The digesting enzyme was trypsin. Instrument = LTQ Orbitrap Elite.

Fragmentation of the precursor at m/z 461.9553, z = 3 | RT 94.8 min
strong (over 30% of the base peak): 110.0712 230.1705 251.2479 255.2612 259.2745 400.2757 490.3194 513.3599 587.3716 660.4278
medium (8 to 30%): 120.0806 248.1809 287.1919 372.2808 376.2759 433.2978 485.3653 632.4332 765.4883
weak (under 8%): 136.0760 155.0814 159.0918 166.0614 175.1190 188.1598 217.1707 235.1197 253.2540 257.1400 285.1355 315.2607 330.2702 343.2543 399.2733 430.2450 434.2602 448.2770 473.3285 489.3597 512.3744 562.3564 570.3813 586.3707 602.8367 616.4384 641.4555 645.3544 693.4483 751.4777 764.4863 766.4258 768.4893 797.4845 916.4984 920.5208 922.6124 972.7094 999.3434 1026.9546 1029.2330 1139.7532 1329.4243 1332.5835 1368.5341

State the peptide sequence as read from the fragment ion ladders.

With a charge of 3+, the precursor at m/z 461.9553 amounts to 1382.844 Da as a neutral molecule.

We read the y series from the C-terminus, starting from water plus a proton (19.018):
y1 376.2759: +357.2581 = K(+229.16)
y2 433.2978: +57.0219 = G
y3 490.3194: +57.0216 = G
y4 587.3716: +97.0522 = P
From the last y ion to the intact peptide (MH+): 796.48 = an unresolved gap

b fragments, read from the N-terminus, starting with one proton (1.007):
b1 287.1919: +286.1846 = G with the terminal +229.16
b2 400.2757: +113.0838 = L/I
b3 513.3599: +113.0842 = L/I
b4 660.4278: +147.0679 = F
b5 797.4845: +137.0567 = H

Peptide matched to the spectrum: [TMT6plex]-GLIFHPGGK[TMT6plex], computed mass 1382.844 Da. Caveat: nothing in these steps tells L from I.

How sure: almost certain
Identified fragments: 376.28 (y1), 433.30 (y2), 490.32 (y3), 587.37 (y4), 287.19 (b1), 400.28 (b2), 513.36 (b3), 660.43 (b4), 797.48 (b5), 372.28 (a2), 485.37 (a3), 632.43 (a4), 155.08 (internal PG), 235.12 (internal HP), 257.14 (internal FH-CO), 285.14 (internal FH), 110.07 (imm(H)), 120.08 (imm(F)), 230.17 (intact tag)